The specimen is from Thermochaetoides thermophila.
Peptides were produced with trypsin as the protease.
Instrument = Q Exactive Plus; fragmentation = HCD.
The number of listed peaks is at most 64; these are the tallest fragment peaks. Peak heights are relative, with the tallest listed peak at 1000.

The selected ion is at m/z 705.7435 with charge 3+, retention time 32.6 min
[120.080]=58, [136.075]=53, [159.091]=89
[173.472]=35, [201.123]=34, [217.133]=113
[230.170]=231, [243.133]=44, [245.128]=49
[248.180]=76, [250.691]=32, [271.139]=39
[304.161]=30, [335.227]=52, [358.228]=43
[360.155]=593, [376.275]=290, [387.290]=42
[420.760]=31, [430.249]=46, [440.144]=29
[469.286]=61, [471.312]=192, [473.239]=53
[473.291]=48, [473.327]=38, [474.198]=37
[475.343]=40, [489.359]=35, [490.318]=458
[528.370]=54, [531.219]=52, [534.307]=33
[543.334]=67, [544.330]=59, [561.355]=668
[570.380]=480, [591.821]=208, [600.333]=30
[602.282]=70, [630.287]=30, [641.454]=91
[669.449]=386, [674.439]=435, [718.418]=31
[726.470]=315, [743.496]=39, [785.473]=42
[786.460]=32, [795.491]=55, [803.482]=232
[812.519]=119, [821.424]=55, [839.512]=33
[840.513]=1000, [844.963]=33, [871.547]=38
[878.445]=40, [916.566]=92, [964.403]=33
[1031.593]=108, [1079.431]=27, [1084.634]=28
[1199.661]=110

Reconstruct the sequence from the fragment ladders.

The precursor has m/z 705.7435 and charge 3+, which gives a neutral mass of 2114.209 Da.

From a start of water plus a proton (19.018), the y ions read from the C-terminal end:
y1 376.275: +357.257 = K(+229.16)
y2 490.318: +114.043 = N
y3 561.355: +71.037 = A
y4 674.439: +113.084 = L/I
y5 803.482: +129.043 = E
y6 916.566: +113.084 = L/I
y7 1031.593: +115.027 = D
From: last y ion; to: whole peptide (MH+); difference: 1083.62 = a gap of unknown composition

b-ion ladder, read starting at the N-terminus, from a single proton (1.007):
b? 358.228: +357.221 = maybe Q, or A + G, after taking off the terminal +229.16; order not shown
b? 471.312: +113.084 = L/I
b? 570.380: +99.068 = V
b? 669.449: +99.069 = V
b? 726.470: +57.021 = G
b? 840.513: +114.043 = N
b? 1084.634: +244.121 = maybe F + P, or L/I + M; order not shown
b? 1199.661: +115.027 = D

These steps get as far as [gap 357.221]LVVGN[gap 244.121]DLELANK[TMT6plex], leaving the gaps open. Read L as L or I.

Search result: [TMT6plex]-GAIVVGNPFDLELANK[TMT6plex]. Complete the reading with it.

[TMT6plex]-GA accounts for the 357.221 gap (calc. 357.222).
PF accounts for the 244.121 gap (calc. 244.121).
Calculated mass 2114.214 Da; observed 2114.209 Da.

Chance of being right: 0.99
Peak labels:
- 120.08: imm F
- 217.13: internal PF-28
- 230.17: cleaved tag
- 243.13: internal LE
- 245.13: internal PF
- 271.14: internal VGN
- 358.23: b2
- 360.16: internal PFD
- 376.28: y1
- 471.31: b3
- 473.24: internal PFDL
- 473.29: y2-17
- 474.20: internal NPFD
- 490.32: y2
- 544.33: y3-17
- 561.36: y3
- 570.38: b4
- 602.28: internal PFDLE
- 641.45: a5
- 669.45: b5
- 674.44: y4
- 726.47: b6
- 785.47: y5-18
- 786.46: y5-17
- 803.48: y5
- 812.52: a7
- 840.51: b7
- 916.57: y6
- 1031.59: y7
- 1084.63: b9
- 1199.66: b10